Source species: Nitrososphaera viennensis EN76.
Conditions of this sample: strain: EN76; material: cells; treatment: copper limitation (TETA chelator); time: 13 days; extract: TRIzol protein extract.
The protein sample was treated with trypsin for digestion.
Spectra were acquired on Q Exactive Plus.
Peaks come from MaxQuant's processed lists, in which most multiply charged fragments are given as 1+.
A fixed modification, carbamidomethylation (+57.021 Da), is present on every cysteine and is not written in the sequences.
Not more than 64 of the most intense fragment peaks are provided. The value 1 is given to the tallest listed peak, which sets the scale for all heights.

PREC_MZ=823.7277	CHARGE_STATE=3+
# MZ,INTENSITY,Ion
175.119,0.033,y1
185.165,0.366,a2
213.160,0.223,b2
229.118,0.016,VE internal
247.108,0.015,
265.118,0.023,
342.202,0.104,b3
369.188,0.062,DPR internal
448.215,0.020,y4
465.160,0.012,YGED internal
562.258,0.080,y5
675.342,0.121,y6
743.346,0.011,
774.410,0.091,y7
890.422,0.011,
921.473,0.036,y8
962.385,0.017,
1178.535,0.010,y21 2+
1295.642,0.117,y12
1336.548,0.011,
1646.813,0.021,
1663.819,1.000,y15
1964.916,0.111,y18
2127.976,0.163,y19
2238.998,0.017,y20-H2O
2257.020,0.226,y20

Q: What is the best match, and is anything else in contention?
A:
  LVEYGEDPRDPGGYFVINGSER: 0.99

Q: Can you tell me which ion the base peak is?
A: For m/z 1663.819, the assignment is y15: the last 15 residues (PRDPGGYFVINGSER), charge 1+.

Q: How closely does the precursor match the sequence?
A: Calculation gives m/z 823.7275, hence an error of +0.2 ppm.

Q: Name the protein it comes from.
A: DNA-directed RNA polymerase subunit beta (rpoB, A0A060HG39), residues 106 to 127.